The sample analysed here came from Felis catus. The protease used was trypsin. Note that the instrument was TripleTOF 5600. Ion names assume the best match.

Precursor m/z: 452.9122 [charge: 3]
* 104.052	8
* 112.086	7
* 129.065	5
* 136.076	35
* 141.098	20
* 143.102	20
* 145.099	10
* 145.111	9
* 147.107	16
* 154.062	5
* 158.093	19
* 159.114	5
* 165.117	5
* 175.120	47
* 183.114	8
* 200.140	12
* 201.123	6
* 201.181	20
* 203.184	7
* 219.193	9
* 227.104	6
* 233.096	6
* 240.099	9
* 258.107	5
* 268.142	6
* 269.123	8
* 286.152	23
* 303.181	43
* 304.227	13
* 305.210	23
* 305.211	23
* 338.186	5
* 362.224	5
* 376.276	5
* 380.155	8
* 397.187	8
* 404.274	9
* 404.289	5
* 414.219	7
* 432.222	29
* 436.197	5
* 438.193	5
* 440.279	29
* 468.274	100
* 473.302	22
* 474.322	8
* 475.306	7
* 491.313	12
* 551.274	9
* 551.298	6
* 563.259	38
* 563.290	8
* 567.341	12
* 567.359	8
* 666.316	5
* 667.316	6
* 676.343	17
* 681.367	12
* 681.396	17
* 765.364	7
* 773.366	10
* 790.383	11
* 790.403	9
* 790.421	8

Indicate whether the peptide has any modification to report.
Yes, it carries an iTRAQ 8-plex tag on the N-terminus.

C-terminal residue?
Arginine, written R.

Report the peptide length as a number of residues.
It has 8 residues.

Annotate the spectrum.
immonium M	104.052
immonium R-NH3	112.086
immonium Y	136.076
y1-NH3	158.093
y1	175.120
internal-EQ-H2O	240.099
internal-EQ	258.107
y2-NH3	286.152
y2	303.181
tag ion	305.211
y3	432.222
a1	440.279
b1	468.274
y4	563.259
b2	567.341
y5	676.343
b3	681.396
y6-NH3	773.366
y6	790.383

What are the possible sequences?
(itraq8)-YVNLMEQR
Reliability: confident

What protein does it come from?
1-phosphatidylinositol 4,5-bisphosphate phosphodiesterase (PLCB1, A0ABI7X739), residues 816 to 823.

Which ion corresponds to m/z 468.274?
Peak at m/z 468.274, assigned b1: the first residue (Y), charge 1+.

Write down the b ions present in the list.
b1, b2 and b3.